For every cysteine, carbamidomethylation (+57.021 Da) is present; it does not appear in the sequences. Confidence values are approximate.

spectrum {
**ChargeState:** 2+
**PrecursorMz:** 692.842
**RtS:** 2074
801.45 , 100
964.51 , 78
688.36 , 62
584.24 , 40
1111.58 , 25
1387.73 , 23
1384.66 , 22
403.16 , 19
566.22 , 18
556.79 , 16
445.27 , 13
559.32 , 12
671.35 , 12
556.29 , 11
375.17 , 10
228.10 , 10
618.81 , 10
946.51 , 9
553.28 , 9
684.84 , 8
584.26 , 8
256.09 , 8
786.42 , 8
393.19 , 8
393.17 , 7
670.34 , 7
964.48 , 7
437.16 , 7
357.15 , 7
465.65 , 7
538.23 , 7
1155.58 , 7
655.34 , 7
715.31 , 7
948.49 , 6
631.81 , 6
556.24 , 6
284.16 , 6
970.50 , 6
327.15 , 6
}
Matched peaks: y4+ (445.27), y5+ (559.32), y6+ (688.36), y7+ (801.45), y8+ (964.51), y9+ (1111.58), y9++ (556.29), b5+ (584.24), y8-H2O+ (946.51), b3-H2O+ (256.09), b4-H2O+ (403.16), b5-H2O+ (566.22), a5+ (556.24)
Hits:
* DGTFYIENGQLK 99%
Modified residues: none; Monoisotopic mass: 1383.6670 Da; Share of listed intensity explained: 62%; Cleavages seen: 6 of 11; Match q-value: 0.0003; Protein match: TldD/PmbA family protein (CCNA_02915, A0A0H3CB00); Species: Caulobacter vibrioides; Order not shown by the fragments: D1-T3, G9-K12

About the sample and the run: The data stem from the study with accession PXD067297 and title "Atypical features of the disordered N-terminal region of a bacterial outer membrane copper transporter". organism=Caulobacter vibrioides NA1000. Experimental condition: strain: NA1000; medium: PYE. Protein cleavage by trypsin. Instrument used: timsTOF Pro.